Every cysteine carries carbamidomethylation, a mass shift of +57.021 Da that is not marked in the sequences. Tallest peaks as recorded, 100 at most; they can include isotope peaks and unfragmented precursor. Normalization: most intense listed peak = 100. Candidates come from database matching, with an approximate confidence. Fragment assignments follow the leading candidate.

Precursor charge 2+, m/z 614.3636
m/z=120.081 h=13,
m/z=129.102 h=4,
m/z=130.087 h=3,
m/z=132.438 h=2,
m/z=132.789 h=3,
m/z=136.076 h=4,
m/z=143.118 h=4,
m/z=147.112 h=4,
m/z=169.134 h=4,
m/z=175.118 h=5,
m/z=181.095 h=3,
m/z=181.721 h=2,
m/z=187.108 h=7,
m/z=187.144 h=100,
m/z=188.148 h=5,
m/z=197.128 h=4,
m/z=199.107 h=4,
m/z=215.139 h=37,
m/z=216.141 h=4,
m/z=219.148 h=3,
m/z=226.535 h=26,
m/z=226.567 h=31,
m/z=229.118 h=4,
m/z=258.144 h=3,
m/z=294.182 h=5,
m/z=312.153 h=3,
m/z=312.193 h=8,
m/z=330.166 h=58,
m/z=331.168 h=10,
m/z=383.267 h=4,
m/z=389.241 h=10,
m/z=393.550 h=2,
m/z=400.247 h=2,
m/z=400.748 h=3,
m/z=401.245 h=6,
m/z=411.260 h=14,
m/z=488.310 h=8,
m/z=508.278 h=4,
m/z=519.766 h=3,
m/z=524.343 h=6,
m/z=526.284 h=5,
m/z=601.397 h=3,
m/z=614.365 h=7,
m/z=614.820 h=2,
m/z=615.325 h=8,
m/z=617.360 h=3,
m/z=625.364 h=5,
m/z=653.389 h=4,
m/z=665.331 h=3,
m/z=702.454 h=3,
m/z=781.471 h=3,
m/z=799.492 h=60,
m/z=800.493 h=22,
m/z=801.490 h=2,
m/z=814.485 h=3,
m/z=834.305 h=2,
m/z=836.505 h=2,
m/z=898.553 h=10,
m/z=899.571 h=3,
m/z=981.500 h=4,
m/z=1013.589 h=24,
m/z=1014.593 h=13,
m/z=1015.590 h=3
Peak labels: y1-H2O (129.102), y1-NH3 (130.087), y1 (147.112), internal PT-H2O (181.095), a2 (187.144), a2 M+1 (188.148), b2-H2O (197.128), internal PT (199.107), b2 (215.139), b2 M+1 (216.141), internal LD (229.118), y2-H2O (258.144), internal PTL-H2O (294.182), b3-H2O (312.153), internal PTL (312.193), b3 (330.166), b3 M+1 (331.168), y3 (389.241), y7++ (400.247), internal VPTL (411.260), y4 (488.310), b5-H2O (508.278), internal PTLVL (524.343), b5 (526.284), y5 (601.397), precursor++ (614.365), internal PTLVLE (653.389), y7-H2O (781.471), y7 (799.492), y7 M+1 (800.493), y7 M+2 (801.490), y8 (898.553), y9 (1013.589), y9 M+1 (1014.593), y9 M+2 (1015.590)
Leading candidate: TLDVPTLVLEK (confidence 0.99)
Formula: C56H98N12O18 | Matched intensity: 74% | Cleavages seen: 8 of 10 | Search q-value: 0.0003 | Observed mass: 1226.713 Da

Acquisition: The sample is from Fomitopsis pinicola. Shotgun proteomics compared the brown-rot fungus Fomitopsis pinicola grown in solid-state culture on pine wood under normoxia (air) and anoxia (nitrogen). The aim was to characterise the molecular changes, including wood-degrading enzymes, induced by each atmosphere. Proteins run briefly into SDS-PAGE, excised as a single band, trypsin digested; peptides analysed by LC-MS/MS on an Orbitrap (Q-Exactive HF / Exploris 480). The digestion used trypsin. The spectra were recorded on Orbitrap Exploris 480.